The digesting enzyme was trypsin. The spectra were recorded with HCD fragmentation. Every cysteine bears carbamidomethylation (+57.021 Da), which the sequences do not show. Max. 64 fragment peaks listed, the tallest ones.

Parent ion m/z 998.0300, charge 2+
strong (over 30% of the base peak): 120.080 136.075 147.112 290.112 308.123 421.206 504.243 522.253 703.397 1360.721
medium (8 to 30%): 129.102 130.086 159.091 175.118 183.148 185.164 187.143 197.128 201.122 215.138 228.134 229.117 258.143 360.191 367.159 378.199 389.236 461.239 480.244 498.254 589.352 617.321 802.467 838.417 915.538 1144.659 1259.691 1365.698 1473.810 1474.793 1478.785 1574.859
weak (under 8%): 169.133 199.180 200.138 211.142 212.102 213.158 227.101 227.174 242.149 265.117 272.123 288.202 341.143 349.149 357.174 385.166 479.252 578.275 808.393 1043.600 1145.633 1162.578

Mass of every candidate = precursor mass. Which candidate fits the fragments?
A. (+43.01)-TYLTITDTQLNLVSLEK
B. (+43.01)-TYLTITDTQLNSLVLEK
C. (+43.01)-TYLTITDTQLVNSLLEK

C, that is, (+43.01)-TYLTITDTQLVNSLLEK.

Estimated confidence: 99%
Peak assignments: 147.112 -> y1, 389.236 -> y3, 589.352 -> y5, 703.397 -> y6, 802.467 -> y7, 915.538 -> y8, 1043.600 -> y9, 1144.659 -> y10, 1259.691 -> y11, 1360.721 -> y12, 1473.810 -> y13, 1574.859 -> y14, 308.123 -> b2, 421.206 -> b3, 522.253 -> b4, 129.102 -> y1-18, 130.086 -> y1-17, 258.143 -> y2-18, 290.112 -> b2-18, 504.243 -> b4-18, 617.321 -> b5-18, 185.164 -> int(LV-28), 187.143 -> int(LT-28), 197.128 -> int(LT-18), 199.180 -> int(LL-28), 201.122 -> int(SL), 213.158 -> int(LV), 215.138 -> int(LT), 227.174 -> int(LL), 242.149 -> int(QL), 360.191 -> int(YLT-18), 378.199 -> int(YLT), 136.075 -> imm Y